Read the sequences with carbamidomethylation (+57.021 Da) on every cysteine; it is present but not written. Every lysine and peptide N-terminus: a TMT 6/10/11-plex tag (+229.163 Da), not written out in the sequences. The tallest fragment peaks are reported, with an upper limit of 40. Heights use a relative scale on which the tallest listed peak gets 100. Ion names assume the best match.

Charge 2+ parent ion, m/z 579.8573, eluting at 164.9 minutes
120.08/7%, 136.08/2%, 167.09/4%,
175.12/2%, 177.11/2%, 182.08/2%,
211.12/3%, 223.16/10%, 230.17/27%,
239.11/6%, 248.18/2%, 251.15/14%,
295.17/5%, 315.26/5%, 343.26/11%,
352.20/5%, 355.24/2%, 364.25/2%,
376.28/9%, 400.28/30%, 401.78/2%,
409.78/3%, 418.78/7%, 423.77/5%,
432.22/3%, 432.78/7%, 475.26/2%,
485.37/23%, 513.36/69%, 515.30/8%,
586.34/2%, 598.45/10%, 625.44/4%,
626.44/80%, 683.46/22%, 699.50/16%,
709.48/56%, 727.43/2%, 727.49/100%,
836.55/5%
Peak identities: y1 +Y = 182.08, y2 +L = 295.17, y3 +H = 432.22, b1 +L = 343.26, b2 +G = 400.28, b3 +I = 513.36, b4 +L = 626.44, b5 +T = 727.49, b6²⁺ +H = 432.78, b5-H2O = 709.48, b6-H2O²⁺ = 423.77, a1 = 315.26, a3 = 485.37, a4 = 598.45, a5 = 699.50, int TH-CO = 211.12, int HL-CO = 223.16, int TH = 239.11, int HL = 251.15, int LTH = 352.20, imm Y = 136.08, tag ion = 230.17
Candidate sequences: {"LGILTHLY": "secure, 99%"}
PTMs: only the fixed ones | Monoisotopic mass: 1157.7011 Da | Precursor error: -0.9 ppm | Cleavages seen: 7 of 7 | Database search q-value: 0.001 | Protein's organism: Homo sapiens | Peptide ends: one end was not made by the enzyme | Residues whose order the peaks leave open: none

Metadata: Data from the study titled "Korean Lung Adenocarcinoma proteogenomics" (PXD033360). Source species: Homo sapiens. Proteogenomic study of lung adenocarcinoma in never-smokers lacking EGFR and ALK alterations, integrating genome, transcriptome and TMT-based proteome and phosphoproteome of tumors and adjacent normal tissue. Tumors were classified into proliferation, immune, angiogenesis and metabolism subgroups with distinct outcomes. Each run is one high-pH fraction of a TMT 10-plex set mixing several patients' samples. Experimental condition: material: lung tissue; clinical group: never-smoker lung adenocarcinoma without EGFR or ALK alteration; extract: tryptic peptides, high-pH reversed-phase fraction, global proteome; fraction: 4. Digestion was done with trypsin. Tandem mass spectra were obtained on Q Exactive by means of HCD fragmentation.